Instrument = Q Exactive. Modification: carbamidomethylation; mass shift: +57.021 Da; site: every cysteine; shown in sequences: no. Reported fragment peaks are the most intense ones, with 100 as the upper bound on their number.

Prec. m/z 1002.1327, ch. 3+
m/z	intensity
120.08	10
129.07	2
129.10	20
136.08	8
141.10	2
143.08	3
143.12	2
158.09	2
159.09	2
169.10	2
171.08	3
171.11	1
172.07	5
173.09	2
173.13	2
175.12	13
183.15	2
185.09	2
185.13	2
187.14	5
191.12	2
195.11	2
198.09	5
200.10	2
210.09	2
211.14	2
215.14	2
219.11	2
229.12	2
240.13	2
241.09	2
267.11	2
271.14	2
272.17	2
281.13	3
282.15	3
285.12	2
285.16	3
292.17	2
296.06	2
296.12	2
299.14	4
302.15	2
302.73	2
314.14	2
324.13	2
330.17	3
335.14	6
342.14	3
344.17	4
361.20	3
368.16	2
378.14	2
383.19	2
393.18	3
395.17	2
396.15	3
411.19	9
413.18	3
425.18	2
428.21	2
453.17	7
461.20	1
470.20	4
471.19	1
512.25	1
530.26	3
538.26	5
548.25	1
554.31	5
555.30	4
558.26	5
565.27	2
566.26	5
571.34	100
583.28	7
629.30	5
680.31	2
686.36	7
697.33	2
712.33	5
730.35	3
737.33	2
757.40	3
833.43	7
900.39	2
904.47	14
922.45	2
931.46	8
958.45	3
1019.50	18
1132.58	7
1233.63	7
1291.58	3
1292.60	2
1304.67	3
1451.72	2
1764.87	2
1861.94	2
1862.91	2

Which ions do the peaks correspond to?
imm(F) (120.08); b2 (129.07); imm(Y) (136.08); int(GI-CO) (143.12); y1-NH3 (158.09); imm(W) (159.09); int(GI) (171.11); int(NG) (172.07); int(AT) (173.09); y1 (175.12); int(PL-CO) (183.15); int(PS) (185.09); int(TL-CO) (187.14); int(FA-CO) (191.12); int(PP) (195.11); b3-H3PO4 (198.09); int(PL) (211.14); int(TL) (215.14); int(FA) (219.11); int(LD) (229.12); int(PPS) (282.15); int(NGI) (285.16); int(YK) (292.17); b3 (296.06); int(PSE-H2O) (296.12); b4-H3PO4 (299.14); int(PSE) (314.14); int(TLD) (330.17); int(NGY) (335.14); y2-NH3 (344.17); y2 (361.20); int(PPSE) (411.19); b5-H3PO4 (413.18); int(PSEF) (461.20); b6-H3PO4 (470.20); int(DPLW) (512.25); y4-NH3 (554.31); int(PPSEF) (558.26); y4 (571.34); b7-H3PO4 (583.28); int(PPSEFA) (629.30); y5 (686.36); b8-H3PO4 (697.33); y6 (833.43); y7 (904.47); y16-H2O(2+) (922.45); y16(2+) (931.46); y8 (1019.50); y9 (1132.58); y10 (1233.63); y11 (1304.67); y12 (1451.72); y15 (1764.87)

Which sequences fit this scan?
  AGS[+79.9663]TNGINGYKPPSEFATLDAFDPLWR (0.90)
  AGST[+79.9663]NGINGYKPPSEFATLDAFDPLWR (0.05)
The doubt is over which residue is modified.

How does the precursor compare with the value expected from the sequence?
-1.4 ppm, based on a calculated m/z of 1002.1341.

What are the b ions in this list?
b2 and b3.

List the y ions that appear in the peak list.
y1, y2, y4, y5, y6, y7, y8, y9, y10, y11, y12, y15 and y16.

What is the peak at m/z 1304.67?
m/z 1304.67 is identified as y11, representing the last 11 residues (ATLDAFDPLWR), charge 1+.